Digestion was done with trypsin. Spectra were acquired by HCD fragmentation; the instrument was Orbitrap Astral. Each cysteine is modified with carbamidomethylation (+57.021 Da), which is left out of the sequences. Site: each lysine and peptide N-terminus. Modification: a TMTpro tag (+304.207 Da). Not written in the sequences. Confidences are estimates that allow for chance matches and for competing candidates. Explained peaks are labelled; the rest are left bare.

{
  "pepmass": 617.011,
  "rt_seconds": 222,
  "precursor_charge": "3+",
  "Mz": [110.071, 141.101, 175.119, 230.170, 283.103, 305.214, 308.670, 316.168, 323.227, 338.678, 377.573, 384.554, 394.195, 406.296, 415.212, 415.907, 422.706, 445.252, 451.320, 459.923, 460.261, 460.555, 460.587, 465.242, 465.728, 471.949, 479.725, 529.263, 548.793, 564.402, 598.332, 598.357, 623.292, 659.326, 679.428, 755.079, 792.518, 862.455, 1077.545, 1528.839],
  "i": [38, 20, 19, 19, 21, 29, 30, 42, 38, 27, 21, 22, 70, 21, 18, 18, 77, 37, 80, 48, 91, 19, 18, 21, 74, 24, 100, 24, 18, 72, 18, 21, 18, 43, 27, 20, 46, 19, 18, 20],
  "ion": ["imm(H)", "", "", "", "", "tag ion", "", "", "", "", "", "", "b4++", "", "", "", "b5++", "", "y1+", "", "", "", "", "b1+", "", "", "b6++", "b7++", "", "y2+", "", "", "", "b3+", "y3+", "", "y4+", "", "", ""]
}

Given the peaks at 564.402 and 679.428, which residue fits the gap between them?
Delta = 115.026; match: aspartate (D) (residue mass 115.027).

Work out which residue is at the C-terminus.
Lysine (K)

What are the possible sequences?
CGHQGNVLDIK
How sure: high

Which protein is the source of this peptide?
Coronin-2B (CORO2B, Q9UQ03), residues 84 to 94.

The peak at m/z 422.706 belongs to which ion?
m/z 422.706 is b5++: the first 5 residues (CGHQG), charge 2+.

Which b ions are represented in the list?
b1, b3, b4, b5, b6 and b7.